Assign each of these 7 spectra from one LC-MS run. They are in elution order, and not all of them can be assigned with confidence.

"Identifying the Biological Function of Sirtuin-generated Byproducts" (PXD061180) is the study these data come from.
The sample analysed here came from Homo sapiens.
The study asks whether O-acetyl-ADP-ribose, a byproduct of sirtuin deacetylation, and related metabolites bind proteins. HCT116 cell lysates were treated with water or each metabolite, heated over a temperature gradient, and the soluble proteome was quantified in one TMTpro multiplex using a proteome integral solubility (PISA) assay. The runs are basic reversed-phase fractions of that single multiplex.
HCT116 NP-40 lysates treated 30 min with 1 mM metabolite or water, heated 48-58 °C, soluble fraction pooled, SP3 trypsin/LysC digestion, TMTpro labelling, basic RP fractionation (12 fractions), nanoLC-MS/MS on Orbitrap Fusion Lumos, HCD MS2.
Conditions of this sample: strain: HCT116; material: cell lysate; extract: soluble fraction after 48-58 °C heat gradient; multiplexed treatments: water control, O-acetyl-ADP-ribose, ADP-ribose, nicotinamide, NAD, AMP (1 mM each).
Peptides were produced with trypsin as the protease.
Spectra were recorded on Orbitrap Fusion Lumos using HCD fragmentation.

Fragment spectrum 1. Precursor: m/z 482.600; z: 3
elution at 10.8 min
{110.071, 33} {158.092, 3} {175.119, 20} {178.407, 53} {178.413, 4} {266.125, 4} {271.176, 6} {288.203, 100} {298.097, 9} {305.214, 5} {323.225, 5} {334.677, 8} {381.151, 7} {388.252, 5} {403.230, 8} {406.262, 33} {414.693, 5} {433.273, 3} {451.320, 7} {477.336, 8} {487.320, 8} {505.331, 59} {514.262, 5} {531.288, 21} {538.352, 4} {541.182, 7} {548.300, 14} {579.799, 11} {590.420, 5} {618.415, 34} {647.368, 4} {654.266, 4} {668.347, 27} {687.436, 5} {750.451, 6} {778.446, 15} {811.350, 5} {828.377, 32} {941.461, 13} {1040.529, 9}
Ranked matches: {"(+304.21)-TVIC(+57.02)HQDIR": "99%"}
Modified residues: a TMTpro tag on the N-terminus and carbamidomethylation on C4 | Elemental formula: C55[13C]7H105N17[15N]2O18S | Measured neutral mass: 1444.778 Da
Fragment ions:
{110.071, 33}[immonium H] {158.092, 3}[y1-NH3] {175.119, 20}[y1] {178.407, 53}[?] {178.413, 4}[?] {266.125, 4}[int(HQ)] {271.176, 6}[y2-NH3] {288.203, 100}[y2] {298.097, 9}[int(C(+57.02)H)] {305.214, 5}[whole tag] {323.225, 5}[?] {334.677, 8}[y5++] {381.151, 7}[int(HQD)] {388.252, 5}[?] {403.230, 8}[y3] {406.262, 33}[b1] {414.693, 5}[y6++] {433.273, 3}[?] {451.320, 7}[?] {477.336, 8}[a2] {487.320, 8}[b2-H2O] {505.331, 59}[b2] {514.262, 5}[y4-NH3] {531.288, 21}[y4] {538.352, 4}[?] {541.182, 7}[int(C(+57.02)HQD)] {548.300, 14}[?] {579.799, 11}[b7++] {590.420, 5}[a3] {618.415, 34}[b3] {647.368, 4}[?] {654.266, 4}[?] {668.347, 27}[y5] {687.436, 5}[?] {750.451, 6}[a4] {778.446, 15}[b4] {811.350, 5}[y6-NH3] {828.377, 32}[y6] {941.461, 13}[y7] {1040.529, 9}[y8]

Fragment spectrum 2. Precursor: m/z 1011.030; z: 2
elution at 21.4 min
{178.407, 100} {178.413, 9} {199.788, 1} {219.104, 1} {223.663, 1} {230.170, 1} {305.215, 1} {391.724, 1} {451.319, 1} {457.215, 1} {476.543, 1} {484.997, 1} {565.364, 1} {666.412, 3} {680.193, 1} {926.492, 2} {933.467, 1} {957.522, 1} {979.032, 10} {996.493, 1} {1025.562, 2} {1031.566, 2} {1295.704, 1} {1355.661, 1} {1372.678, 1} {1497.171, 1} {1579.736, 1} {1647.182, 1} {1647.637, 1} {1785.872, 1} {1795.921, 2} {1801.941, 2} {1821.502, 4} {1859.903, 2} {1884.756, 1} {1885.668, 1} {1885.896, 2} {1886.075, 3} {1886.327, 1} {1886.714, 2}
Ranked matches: {"(+304.21)-TETM(+15.99)NVVMETNK(+304.21)": "90%"}
Modified residues: a TMTpro tag on the N-terminus, oxidation on M4 and a TMTpro tag on K12 | Elemental formula: C72[13C]14H147N17[15N]4O29S2 | Measured neutral mass: 2020.045 Da
Fragment ions:
{178.407, 100}[?] {178.413, 9}[?] {199.788, 1}[?] {219.104, 1}[?] {223.663, 1}[?] {230.170, 1}[?] {305.215, 1}[whole tag] {391.724, 1}[?] {451.319, 1}[y1] {457.215, 1}[?] {476.543, 1}[?] {484.997, 1}[?] {565.364, 1}[y2] {666.412, 3}[y3] {680.193, 1}[?] {926.492, 2}[y5] {933.467, 1}[?] {957.522, 1}[?] {979.032, 10}[precursor-CH4SO++] {996.493, 1}[b6] {1025.562, 2}[y6] {1031.566, 2}[b7-CH4SO] {1295.704, 1}[?] {1355.661, 1}[b9] {1372.678, 1}[?] {1497.171, 1}[?] {1579.736, 1}[?] {1647.182, 1}[?] {1647.637, 1}[?] {1785.872, 1}[?] {1795.921, 2}[?] {1801.941, 2}[?] {1821.502, 4}[?] {1859.903, 2}[?] {1884.756, 1}[?] {1885.668, 1}[?] {1885.896, 2}[?] {1886.075, 3}[?] {1886.327, 1}[?] {1886.714, 2}[?]

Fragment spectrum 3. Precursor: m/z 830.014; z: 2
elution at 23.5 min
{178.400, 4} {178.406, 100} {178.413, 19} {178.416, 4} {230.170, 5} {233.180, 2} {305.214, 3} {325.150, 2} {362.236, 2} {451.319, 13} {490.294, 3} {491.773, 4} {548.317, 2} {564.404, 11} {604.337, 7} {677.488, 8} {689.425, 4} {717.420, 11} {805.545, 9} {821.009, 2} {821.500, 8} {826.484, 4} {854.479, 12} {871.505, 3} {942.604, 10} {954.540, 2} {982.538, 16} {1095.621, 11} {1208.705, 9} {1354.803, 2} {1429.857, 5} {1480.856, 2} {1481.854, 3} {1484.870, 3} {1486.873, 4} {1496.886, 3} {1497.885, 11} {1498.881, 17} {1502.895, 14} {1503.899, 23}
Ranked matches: {"(+304.21)-GQNLHQILK(+304.21)": "99%"}
Modified residues: a TMTpro tag on the N-terminus and a TMTpro tag on K9 | Elemental formula: C62[13C]14H129N17[15N]4O19 | Measured neutral mass: 1658.013 Da
Fragment ions:
{178.400, 4}[?] {178.406, 100}[?] {178.413, 19}[?] {178.416, 4}[?] {230.170, 5}[?] {233.180, 2}[?] {305.214, 3}[whole tag] {325.150, 2}[?] {362.236, 2}[b1] {451.319, 13}[y1] {490.294, 3}[b2] {491.773, 4}[b6++] {548.317, 2}[b7++] {564.404, 11}[y2] {604.337, 7}[b3] {677.488, 8}[y3] {689.425, 4}[a4] {717.420, 11}[b4] {805.545, 9}[y4] {821.009, 2}[precursor-H2O++] {821.500, 8}[precursor-NH3++] {826.484, 4}[a5] {854.479, 12}[b5] {871.505, 3}[?] {942.604, 10}[y5] {954.540, 2}[a6] {982.538, 16}[b6] {1095.621, 11}[b7] {1208.705, 9}[b8] {1354.803, 2}[?] {1429.857, 5}[?] {1480.856, 2}[?] {1481.854, 3}[?] {1484.870, 3}[?] {1486.873, 4}[?] {1496.886, 3}[?] {1497.885, 11}[?] {1498.881, 17}[?] {1502.895, 14}[?] {1503.899, 23}[?]

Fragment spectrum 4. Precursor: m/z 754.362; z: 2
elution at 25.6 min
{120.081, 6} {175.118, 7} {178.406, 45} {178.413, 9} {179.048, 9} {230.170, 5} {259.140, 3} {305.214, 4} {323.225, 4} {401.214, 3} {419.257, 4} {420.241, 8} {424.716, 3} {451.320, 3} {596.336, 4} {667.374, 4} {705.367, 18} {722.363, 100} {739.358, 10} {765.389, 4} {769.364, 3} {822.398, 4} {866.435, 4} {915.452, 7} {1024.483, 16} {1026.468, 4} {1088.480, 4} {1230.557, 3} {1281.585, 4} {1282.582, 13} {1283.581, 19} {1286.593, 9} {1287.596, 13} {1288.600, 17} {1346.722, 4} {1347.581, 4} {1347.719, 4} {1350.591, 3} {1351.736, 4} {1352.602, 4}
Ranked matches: {"(+304.21)-DGFDM(+15.99)FAQTR": "90%"}
Modified residues: a TMTpro tag on the N-terminus and oxidation on M5 | Elemental formula: C59[13C]7H99N15[15N]2O21S | Measured neutral mass: 1506.709 Da
Fragment ions:
{120.081, 6}[immonium F] {175.118, 7}[y1] {178.406, 45}[?] {178.413, 9}[?] {179.048, 9}[?] {230.170, 5}[?] {259.140, 3}[y2-NH3] {305.214, 4}[whole tag] {323.225, 4}[?] {401.214, 3}[?] {419.257, 4}[?] {420.241, 8}[b1] {424.716, 3}[?] {451.320, 3}[?] {596.336, 4}[a3] {667.374, 4}[?] {705.367, 18}[y6-CH4SO] {722.363, 100}[precursor-CH4SO++] {739.358, 10}[b4] {765.389, 4}[?] {769.364, 3}[y6] {822.398, 4}[b5-CH4SO] {866.435, 4}[?] {915.452, 7}[?] {1024.483, 16}[y9-CH4SO] {1026.468, 4}[?] {1088.480, 4}[y9] {1230.557, 3}[?] {1281.585, 4}[?] {1282.582, 13}[?] {1283.581, 19}[?] {1286.593, 9}[?] {1287.596, 13}[?] {1288.600, 17}[?] {1346.722, 4}[?] {1347.581, 4}[?] {1347.719, 4}[?] {1350.591, 3}[?] {1351.736, 4}[?] {1352.602, 4}[?]

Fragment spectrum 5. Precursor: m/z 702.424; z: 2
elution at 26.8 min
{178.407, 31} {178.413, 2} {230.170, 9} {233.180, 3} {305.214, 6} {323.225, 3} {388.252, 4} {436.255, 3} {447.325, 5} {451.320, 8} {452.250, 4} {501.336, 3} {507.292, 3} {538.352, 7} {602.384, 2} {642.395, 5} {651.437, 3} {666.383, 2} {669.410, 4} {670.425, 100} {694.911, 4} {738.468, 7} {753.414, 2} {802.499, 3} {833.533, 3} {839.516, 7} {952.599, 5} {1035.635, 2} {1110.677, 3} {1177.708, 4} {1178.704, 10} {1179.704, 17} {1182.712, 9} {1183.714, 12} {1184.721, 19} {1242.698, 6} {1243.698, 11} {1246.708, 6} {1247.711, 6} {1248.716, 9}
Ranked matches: {"(+304.21)-M(+15.99)ITSLSK(+304.21)": "90%"}
Modified residues: a TMTpro tag on the N-terminus, oxidation on M1 and a TMTpro tag on K7 | Elemental formula: C49[13C]14H112N10[15N]4O18S | Measured neutral mass: 1402.833 Da
Fragment ions:
{178.407, 31}[?] {178.413, 2}[?] {230.170, 9}[?] {233.180, 3}[?] {305.214, 6}[whole tag] {323.225, 3}[?] {388.252, 4}[?] {436.255, 3}[?] {447.325, 5}[?] {451.320, 8}[y1] {452.250, 4}[b1] {501.336, 3}[b2-CH4SO] {507.292, 3}[?] {538.352, 7}[y2] {602.384, 2}[b3-CH4SO] {642.395, 5}[?] {651.437, 3}[y3] {666.383, 2}[b3] {669.410, 4}[?] {670.425, 100}[precursor-CH4SO++] {694.911, 4}[?] {738.468, 7}[y4] {753.414, 2}[b4] {802.499, 3}[b5-CH4SO] {833.533, 3}[?] {839.516, 7}[y5] {952.599, 5}[y6] {1035.635, 2}[?] {1110.677, 3}[?] {1177.708, 4}[?] {1178.704, 10}[?] {1179.704, 17}[?] {1182.712, 9}[?] {1183.714, 12}[?] {1184.721, 19}[?] {1242.698, 6}[?] {1243.698, 11}[?] {1246.708, 6}[?] {1247.711, 6}[?] {1248.716, 9}[?]

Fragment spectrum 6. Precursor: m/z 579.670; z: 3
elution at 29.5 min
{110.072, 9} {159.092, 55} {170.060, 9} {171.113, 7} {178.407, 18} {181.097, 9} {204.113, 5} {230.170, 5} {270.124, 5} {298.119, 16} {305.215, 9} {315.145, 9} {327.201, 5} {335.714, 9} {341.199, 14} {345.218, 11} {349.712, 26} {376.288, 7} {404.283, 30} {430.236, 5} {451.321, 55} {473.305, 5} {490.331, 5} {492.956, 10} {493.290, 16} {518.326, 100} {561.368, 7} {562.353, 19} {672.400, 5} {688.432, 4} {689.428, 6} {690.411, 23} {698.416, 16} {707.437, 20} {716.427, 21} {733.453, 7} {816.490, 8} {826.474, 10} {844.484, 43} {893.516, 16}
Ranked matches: {"(+304.21)-VNPTQWQQK(+304.21)": "99%"}
Modified residues: a TMTpro tag on the N-terminus and a TMTpro tag on K9 | Elemental formula: C66[13C]14H127N17[15N]4O21 | Measured neutral mass: 1735.988 Da
Fragment ions:
{110.072, 9}[?] {159.092, 55}[immonium W] {170.060, 9}[?] {171.113, 7}[?] {178.407, 18}[?] {181.097, 9}[?] {204.113, 5}[?] {230.170, 5}[?] {270.124, 5}[?] {298.119, 16}[?] {305.215, 9}[whole tag] {315.145, 9}[int(QW)] {327.201, 5}[?] {335.714, 9}[?] {341.199, 14}[?] {345.218, 11}[?] {349.712, 26}[?] {376.288, 7}[a1] {404.283, 30}[b1] {430.236, 5}[?] {451.321, 55}[y1] {473.305, 5}[?] {490.331, 5}[a2] {492.956, 10}[?] {493.290, 16}[?] {518.326, 100}[b2] {561.368, 7}[y2-H2O] {562.353, 19}[y2-NH3] {672.400, 5}[?] {688.432, 4}[a4] {689.428, 6}[y3-H2O] {690.411, 23}[y3-NH3] {698.416, 16}[b4-H2O] {707.437, 20}[y3] {716.427, 21}[b4] {733.453, 7}[?] {816.490, 8}[a5] {826.474, 10}[b5-H2O] {844.484, 43}[b5] {893.516, 16}[y4]

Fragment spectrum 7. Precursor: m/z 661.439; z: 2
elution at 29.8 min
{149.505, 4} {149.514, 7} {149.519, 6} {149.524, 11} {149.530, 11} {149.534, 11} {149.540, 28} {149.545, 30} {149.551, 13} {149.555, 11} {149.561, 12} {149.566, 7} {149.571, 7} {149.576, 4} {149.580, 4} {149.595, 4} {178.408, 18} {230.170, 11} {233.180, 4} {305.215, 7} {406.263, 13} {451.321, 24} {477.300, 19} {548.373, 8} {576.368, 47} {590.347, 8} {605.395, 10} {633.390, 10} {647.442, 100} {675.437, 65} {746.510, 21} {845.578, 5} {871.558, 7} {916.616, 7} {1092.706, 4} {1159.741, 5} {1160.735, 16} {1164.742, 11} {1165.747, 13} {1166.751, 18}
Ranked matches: {"(+304.21)-TVAVPVK(+304.21)": "45%", "(+304.21)-TAVVPVK(+304.21)": "35%"}
Two adjacent residues could be the other way round.
Measured neutral mass: 1320.863 Da
Fragment ions for the leading candidate:
{149.505, 4}[?] {149.514, 7}[?] {149.519, 6}[?] {149.524, 11}[?] {149.530, 11}[?] {149.534, 11}[?] {149.540, 28}[?] {149.545, 30}[?] {149.551, 13}[?] {149.555, 11}[?] {149.561, 12}[?] {149.566, 7}[?] {149.571, 7}[?] {149.576, 4}[?] {149.580, 4}[?] {149.595, 4}[?] {178.408, 18}[?] {230.170, 11}[?] {233.180, 4}[?] {305.215, 7}[whole tag] {406.263, 13}[b1] {451.321, 24}[y1] {477.300, 19}[?] {548.373, 8}[a3] {576.368, 47}[b3] {590.347, 8}[?] {605.395, 10}[?] {633.390, 10}[?] {647.442, 100}[y3] {675.437, 65}[b4] {746.510, 21}[y4] {845.578, 5}[?] {871.558, 7}[b6] {916.616, 7}[y6] {1092.706, 4}[?] {1159.741, 5}[?] {1160.735, 16}[?] {1164.742, 11}[?] {1165.747, 13}[?] {1166.751, 18}[?]